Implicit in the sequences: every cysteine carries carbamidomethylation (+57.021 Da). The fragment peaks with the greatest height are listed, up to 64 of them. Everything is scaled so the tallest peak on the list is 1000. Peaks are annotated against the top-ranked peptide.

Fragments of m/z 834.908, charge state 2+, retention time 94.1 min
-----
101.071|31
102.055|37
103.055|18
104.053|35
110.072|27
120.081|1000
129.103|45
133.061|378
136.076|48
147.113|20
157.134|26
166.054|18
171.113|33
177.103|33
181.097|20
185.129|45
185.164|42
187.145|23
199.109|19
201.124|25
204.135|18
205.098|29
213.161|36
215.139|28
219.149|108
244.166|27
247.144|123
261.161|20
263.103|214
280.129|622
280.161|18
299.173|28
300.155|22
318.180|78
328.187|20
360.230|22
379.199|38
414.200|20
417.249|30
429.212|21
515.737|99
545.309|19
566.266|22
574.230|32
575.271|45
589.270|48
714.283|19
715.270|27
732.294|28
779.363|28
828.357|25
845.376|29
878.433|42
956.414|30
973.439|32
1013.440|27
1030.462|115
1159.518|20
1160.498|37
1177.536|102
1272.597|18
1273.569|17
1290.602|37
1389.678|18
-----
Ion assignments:
y1 +N 133.061
y2 +F 280.129
y3 +V 379.199
b2 +LA 185.129
b3 +D 300.155
b4 +N 414.200
b5 +C 574.230
b7 +TG 732.294
b8 +L 845.376
b9 +Q 973.439
b10 +G 1030.462
b11 +F 1177.536
b12 +L 1290.602
b13 +V 1389.678
y2-NH3 263.103
b7-H2O 714.283
b7-NH3 715.270
b8-NH3 828.357
b9-NH3 956.414
b10-NH3 1013.440
b11-H2O 1159.518
b11-NH3 1160.498
b12-H2O 1272.597
b12-NH3 1273.569
a2 157.134
int. GL 171.113
int. GF-CO 177.103
int. LV-CO 185.164
int. GF 205.098
int. LV 213.161
int. VF-CO 219.149
int. VF 247.144
int. FL 261.161
int. GLQ 299.173
int. GFL 318.180
int. FLV 360.230
int. GFLV 417.249
immonium Q 101.071
immonium F 120.081
Suggested sequence: LADNCTGLQGFLVFN
Confidence: almost certain, 99%
Also possible: none found
PTMs: only the fixed ones | Elemental formula: C74H113N19O23S | Calculated mass: 1667.7977 Da | Matched intensity: 82% | Bonds covered: 12 of 14 | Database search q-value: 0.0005 | Precursor neutral mass: 1667.801 Da | Order taken from the database: L1-A2, T6-G7

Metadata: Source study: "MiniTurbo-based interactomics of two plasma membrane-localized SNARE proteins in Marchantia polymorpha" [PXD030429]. Species: Marchantia polymorpha. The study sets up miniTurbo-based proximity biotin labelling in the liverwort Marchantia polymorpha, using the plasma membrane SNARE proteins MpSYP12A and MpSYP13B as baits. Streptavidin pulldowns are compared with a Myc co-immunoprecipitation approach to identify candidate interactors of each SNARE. The peptides result from digestion with trypsin. Acquisition: HCD on Q Exactive.